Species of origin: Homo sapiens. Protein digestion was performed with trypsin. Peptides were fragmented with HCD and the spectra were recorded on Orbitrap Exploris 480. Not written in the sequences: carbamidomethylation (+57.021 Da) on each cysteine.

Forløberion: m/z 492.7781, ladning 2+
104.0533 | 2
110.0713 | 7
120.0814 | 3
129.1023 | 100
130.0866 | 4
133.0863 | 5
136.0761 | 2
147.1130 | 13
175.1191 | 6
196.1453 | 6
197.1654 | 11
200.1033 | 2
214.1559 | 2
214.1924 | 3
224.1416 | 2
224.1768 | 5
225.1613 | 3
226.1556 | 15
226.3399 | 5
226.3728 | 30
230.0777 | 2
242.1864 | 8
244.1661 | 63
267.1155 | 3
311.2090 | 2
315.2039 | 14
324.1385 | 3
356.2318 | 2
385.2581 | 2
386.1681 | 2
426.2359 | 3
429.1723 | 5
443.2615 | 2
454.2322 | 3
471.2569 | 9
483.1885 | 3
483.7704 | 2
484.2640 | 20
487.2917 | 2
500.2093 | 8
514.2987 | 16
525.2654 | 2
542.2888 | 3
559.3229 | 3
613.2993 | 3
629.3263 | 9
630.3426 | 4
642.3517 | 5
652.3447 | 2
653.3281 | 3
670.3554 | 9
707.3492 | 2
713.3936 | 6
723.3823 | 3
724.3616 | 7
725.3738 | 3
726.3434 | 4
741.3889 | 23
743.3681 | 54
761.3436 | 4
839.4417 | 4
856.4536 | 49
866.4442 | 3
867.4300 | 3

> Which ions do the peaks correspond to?
147.1130 is y1; 244.1661 is y2; 315.2039 is y3; 443.2615 is y4; 514.2987 is y5; 629.3263 is y6; 743.3681 is y7; 856.4536 is y8; 242.1864 is b2; 356.2318 is b3; 471.2569 is b4; 542.2888 is b5; 670.3554 is b6; 741.3889 is b7; 129.1023 is y1-H2O; 130.0866 is y1-NH3; 226.1556 is y2-H2O; 426.2359 is y4-NH3; 726.3434 is y7-NH3; 224.1768 is b2-H2O; 225.1613 is b2-NH3; 454.2322 is b4-NH3; 525.2654 is b5-NH3; 652.3447 is b6-H2O; 653.3281 is b6-NH3; 723.3823 is b7-H2O; 724.3616 is b7-NH3; 214.1924 is a2; 713.3936 is a7; 483.7704 is prec-H2O(2+); 484.2640 is prec-NH3(2+); 200.1033 is AQ internal; 230.0777 is ND internal; 386.1681 is DAQA internal; 429.1723 is NDAQ internal

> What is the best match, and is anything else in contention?
KLNDAQAPK
Chance of being right: 99%

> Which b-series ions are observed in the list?
b2, b3, b4, b5, b6 and b7.

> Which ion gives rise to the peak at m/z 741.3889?
The peak at m/z 741.3889 is assigned to b7, which represents the first 7 residues (KLNDAQA), charge 1+.

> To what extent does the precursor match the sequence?
Using the theoretical m/z of 492.7773, one obtains an error of +1.7 ppm.